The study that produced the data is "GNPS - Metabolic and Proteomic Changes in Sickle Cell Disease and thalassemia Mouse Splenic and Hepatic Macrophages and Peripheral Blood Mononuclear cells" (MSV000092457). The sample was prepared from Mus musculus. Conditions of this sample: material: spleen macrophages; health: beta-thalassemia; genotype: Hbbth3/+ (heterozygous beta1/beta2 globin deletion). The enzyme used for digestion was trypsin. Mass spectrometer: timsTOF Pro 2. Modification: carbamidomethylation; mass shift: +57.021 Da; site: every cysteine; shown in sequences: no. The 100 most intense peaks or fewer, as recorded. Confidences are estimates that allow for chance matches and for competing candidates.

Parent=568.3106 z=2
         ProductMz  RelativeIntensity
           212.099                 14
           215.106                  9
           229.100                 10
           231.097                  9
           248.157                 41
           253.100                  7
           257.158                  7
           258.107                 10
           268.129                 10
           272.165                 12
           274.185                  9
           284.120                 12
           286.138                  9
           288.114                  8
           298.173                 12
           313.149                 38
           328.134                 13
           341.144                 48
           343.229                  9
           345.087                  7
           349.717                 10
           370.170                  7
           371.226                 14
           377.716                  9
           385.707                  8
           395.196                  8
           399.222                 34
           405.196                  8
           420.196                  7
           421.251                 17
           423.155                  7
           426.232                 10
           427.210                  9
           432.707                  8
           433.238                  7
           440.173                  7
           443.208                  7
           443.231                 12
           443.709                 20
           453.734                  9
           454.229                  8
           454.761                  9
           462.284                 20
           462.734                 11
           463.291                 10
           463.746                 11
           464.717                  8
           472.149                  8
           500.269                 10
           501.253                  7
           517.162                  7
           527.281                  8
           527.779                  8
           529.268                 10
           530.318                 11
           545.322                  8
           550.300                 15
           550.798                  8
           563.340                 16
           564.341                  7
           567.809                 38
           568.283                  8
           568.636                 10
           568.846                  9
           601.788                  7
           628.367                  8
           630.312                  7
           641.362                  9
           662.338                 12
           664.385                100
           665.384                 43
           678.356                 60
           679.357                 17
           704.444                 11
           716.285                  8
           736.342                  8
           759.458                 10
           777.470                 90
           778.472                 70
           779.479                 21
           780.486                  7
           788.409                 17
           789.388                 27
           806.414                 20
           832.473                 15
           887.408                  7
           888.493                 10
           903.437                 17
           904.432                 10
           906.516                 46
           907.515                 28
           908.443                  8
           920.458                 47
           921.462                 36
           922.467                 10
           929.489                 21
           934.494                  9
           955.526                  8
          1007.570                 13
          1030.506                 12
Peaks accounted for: 248.157 = y2; 462.284 = y4; 563.340 = y5; 664.385 = y6; 777.470 = y7; 906.516 = y8; 1007.570 = y9; 343.229 = y3-H2O; 545.322 = y5-H2O; 759.458 = y7-H2O; 888.493 = y8-H2O; 212.099 = b3-H2O; 341.144 = b4-H2O; 454.229 = b5-H2O; 463.291 = y4 isotope; 564.341 = y5 isotope; 665.384 = y6 isotope; 778.472 = y7 isotope; 779.479 = y7 2nd isotope; 780.486 = y7 3rd isotope; 907.515 = y8 isotope
Best hit: GATEITTTITK, 99%
Share of listed intensity explained: 38%
Cleavages seen: 7 of 10
Taxon: Bos taurus
Precursor neutral mass: 1134.607 Da
Likely also present: DVNQQEFVR [z=2] - 274.185 = y2; 550.300 = y4; 678.356 = y5; 806.414 = y6; 920.458 = y7